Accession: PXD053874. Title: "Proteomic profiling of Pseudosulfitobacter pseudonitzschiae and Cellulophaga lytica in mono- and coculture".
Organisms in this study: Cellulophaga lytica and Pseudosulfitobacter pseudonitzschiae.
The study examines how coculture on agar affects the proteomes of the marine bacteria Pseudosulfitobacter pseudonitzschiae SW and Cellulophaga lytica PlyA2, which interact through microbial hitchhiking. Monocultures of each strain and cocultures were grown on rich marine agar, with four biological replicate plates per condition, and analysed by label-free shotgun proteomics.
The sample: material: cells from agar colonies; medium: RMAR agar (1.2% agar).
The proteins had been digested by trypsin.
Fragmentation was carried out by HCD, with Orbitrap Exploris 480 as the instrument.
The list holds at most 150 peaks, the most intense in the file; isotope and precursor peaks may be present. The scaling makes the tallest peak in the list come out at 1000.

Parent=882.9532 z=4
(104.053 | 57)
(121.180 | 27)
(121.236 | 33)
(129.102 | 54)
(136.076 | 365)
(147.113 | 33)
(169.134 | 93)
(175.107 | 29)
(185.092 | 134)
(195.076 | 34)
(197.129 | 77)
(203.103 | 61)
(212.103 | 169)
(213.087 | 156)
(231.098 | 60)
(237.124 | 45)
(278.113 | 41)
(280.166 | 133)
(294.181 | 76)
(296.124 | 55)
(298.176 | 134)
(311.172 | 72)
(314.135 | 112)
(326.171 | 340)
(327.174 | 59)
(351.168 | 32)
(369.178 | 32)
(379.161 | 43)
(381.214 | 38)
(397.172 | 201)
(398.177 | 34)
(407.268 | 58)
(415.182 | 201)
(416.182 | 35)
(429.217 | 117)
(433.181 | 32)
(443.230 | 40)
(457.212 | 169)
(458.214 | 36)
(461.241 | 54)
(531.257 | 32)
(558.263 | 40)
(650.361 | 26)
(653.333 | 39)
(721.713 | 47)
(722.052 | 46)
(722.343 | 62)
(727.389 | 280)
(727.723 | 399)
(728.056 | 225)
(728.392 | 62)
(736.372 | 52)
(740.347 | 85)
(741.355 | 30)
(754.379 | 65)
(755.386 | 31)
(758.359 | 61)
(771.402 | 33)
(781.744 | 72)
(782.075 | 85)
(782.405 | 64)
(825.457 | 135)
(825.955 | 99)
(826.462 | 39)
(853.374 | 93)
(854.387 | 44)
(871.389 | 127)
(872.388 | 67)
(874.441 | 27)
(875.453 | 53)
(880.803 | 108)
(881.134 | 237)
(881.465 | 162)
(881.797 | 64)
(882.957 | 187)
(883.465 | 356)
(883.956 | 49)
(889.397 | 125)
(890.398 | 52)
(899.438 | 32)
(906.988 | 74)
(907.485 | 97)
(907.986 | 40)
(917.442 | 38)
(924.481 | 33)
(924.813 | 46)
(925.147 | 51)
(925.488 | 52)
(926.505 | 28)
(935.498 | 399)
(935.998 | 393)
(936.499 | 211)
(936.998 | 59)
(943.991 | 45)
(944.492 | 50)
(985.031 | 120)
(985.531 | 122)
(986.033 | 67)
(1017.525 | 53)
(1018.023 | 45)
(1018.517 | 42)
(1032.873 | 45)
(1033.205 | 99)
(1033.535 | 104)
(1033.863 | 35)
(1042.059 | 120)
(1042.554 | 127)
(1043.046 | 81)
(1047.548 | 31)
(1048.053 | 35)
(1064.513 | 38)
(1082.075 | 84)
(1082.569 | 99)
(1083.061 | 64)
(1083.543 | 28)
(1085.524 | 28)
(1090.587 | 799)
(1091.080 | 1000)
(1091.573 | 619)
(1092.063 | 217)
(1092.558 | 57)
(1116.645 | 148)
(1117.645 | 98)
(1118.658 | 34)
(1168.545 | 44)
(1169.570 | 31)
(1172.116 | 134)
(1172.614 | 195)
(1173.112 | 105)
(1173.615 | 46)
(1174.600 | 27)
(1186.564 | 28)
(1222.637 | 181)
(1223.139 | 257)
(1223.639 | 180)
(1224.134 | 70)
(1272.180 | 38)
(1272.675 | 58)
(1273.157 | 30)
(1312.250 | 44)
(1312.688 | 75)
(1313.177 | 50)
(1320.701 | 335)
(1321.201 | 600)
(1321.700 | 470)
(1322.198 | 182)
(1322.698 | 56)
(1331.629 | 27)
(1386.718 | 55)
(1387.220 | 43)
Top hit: ETTTPDLMPVTYPNVGYGYANKPKQENILFK
Chance of being right: 0.99
PTMs: none | Elemental formula: C161H246N38O49S | Precursor mass error: +5.4 ppm | Explained intensity: 82% | Cleavages seen: 17 of 30 | Protein: Amidohydrolase (Celly_0272, F0RH69) | Location: 535-565 | Protein's organism: Cellulophaga lytica | Measured neutral mass: 3527.784 Da
Peaks accounted for:
104.053  imm M
129.102  y_1-H2O
136.076  imm Y
147.113  y_1
169.134  int PV-CO
197.129  int PV
203.103  a_2
212.103  int PN
213.087  b_2-H2O
231.098  b_2
278.113  int GYG
280.166  int PVT-H2O
294.181  y_2
298.176  int PVT
311.172  int PNV
314.135  b_3-H2O
326.171  int PDL
327.174  int PDL isotope
407.268  y_3
415.182  b_4-H2O
416.182  b_4-H2O isotope
429.217  int MPVT
457.212  int PDLM
458.214  int PDLM isotope
461.241  int PVTY
531.257  int PNVGY
653.333  int PDLMPV
727.389  y_19^3
727.723  y_19^3 isotope
728.056  y_19^3 2nd isotope
728.392  y_19^3 3rd isotope
740.347  b_7-H2O
741.355  b_7-H2O isotope
758.359  b_7
781.744  y_20^3
782.075  y_20^3 isotope
782.405  y_20^3 2nd isotope
825.457  y_14^2
825.955  y_14^2 isotope
826.462  y_14^2 2nd isotope
871.389  b_8-H2O
872.388  b_8-H2O isotope
880.803  y_23^3
881.134  y_23^3 isotope
881.465  y_23^3 2nd isotope
881.797  y_23^3 3rd isotope
882.957  prec^4
889.397  b_8
890.398  b_8 isotope
906.988  y_15^2
907.485  y_15^2 isotope
907.986  y_15^2 2nd isotope
924.481  y_24^3
924.813  y_24^3 isotope
925.147  y_24^3 2nd isotope
925.488  y_24^3 3rd isotope
926.505  y_16-H2O^2
935.498  y_16^2
935.998  y_16^2 isotope
936.499  y_16^2 2nd isotope
936.998  y_16^2 3rd isotope
985.031  y_17^2
985.531  y_17^2 isotope
986.033  y_17^2 2nd isotope
1032.873  y_27^3
1033.205  y_27^3 isotope
1033.535  y_27^3 2nd isotope
1033.863  y_27^3 3rd isotope
1042.059  y_18^2
1042.554  y_18^2 isotope
1043.046  y_18^2 2nd isotope
1082.075  y_19-NH3^2
1082.569  y_19-NH3^2 isotope
1083.061  y_19-NH3^2 2nd isotope
1085.524  b_10
1090.587  y_19^2
1091.080  y_19^2 isotope
1091.573  y_19^2 2nd isotope
1116.645  y_9
1117.645  y_9 isotope
1168.545  b_11-H2O
1172.116  y_20^2
1172.614  y_20^2 isotope
1173.112  y_20^2 2nd isotope
1173.615  y_20^2 3rd isotope
1186.564  b_11
1222.637  y_21^2
1223.139  y_21^2 isotope
1223.639  y_21^2 2nd isotope
1224.134  y_21^2 3rd isotope
1272.180  y_22^2
1272.675  y_22^2 isotope
1320.701  y_23^2
1321.201  y_23^2 isotope
1321.700  y_23^2 2nd isotope
1322.198  y_23^2 3rd isotope
1331.629  b_12-H2O